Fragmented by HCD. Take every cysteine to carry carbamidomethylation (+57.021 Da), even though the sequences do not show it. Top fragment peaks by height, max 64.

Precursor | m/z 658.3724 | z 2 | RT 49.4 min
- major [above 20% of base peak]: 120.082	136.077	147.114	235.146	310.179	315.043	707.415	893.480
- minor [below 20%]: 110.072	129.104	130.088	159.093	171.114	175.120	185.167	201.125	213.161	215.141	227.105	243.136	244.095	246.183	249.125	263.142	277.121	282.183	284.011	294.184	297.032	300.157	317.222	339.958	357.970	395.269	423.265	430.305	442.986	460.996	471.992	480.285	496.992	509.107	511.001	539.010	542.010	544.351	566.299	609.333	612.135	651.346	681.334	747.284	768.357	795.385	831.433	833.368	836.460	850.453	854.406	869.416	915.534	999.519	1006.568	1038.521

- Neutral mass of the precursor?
  1314.730 Da, which is the difference m/z − 1.00728 multiplied by 2.

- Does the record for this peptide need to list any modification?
  Yes. Modification list: cyclisation to pyroglutamate on the N-terminus.

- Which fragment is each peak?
  147.114 y1
246.183 y2
317.222 y3
430.305 y4
544.351 y5
707.415 y6
836.460 y7
893.480 y8
1006.568 y9
310.179 b3
423.265 b4
480.285 b5
609.333 b6
999.519 b9
129.104 y1-H2O
130.088 y1-NH3
869.416 b8-NH3
282.183 a3
395.269 a4
171.114 int LG
185.167 int VL-CO
213.161 int VL
300.157 int LGE
136.077 immonium Y

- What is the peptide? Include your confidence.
  [Gln->pyro-Glu]-QVVLGEYNLAVK (99%)

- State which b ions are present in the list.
  b3, b4, b5, b6 and b9.

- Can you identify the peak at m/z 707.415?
  The signal at m/z 707.415 is annotated y6: the last 6 residues (YNLAVK), charge 1+.

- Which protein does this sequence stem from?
  Chymotrypsin-like elastase family member 3A (CELA3A, P09093), residues 82 to 93.